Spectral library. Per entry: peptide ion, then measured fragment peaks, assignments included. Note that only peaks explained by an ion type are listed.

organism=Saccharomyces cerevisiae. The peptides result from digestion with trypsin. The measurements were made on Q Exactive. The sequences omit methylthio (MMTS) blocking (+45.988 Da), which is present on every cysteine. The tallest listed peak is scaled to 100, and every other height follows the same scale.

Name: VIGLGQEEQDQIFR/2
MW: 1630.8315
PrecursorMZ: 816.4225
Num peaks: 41
120.080 8 F immonium
143.118 23 int(IG-CO)
158.091 3 y1-NH3
171.112 20 int(IG)
175.119 23 y1
185.164 84 a2
186.087 18 int(GQ)
213.159 41 b2
228.135 3 int(GLG)
258.108 3 int(QE)
270.180 87 b3
284.196 4 int(IGL)
299.170 10 int(LGQ)
315.127 3 int(GQE)
322.187 38 y2
341.219 2 int(IGLG)
355.269 11 a4
356.193 3 int(GLGQ)
383.262 2 b4
428.211 3 int(LGQE)
435.273 17 y3
485.232 2 int(QDQI)
546.303 3 y4-NH3
563.329 31 y4
616.779 4 y10-NH3++
678.355 23 y5
789.393 2 y6-NH3
806.413 36 y6
917.449 3 y7-H2O
918.433 3 y7-NH3
935.456 40 y7
1046.479 7 y8-H2O
1064.499 54 y8
1174.549 3 y9-H2O
1175.536 3 y9-NH3
1176.542 3 y9-NH3 isotope
1192.559 17 y9
1232.556 12 y10-NH3
1249.577 100 y10
1362.662 11 y11
1419.685 64 y12
Confidence: near certain, 99%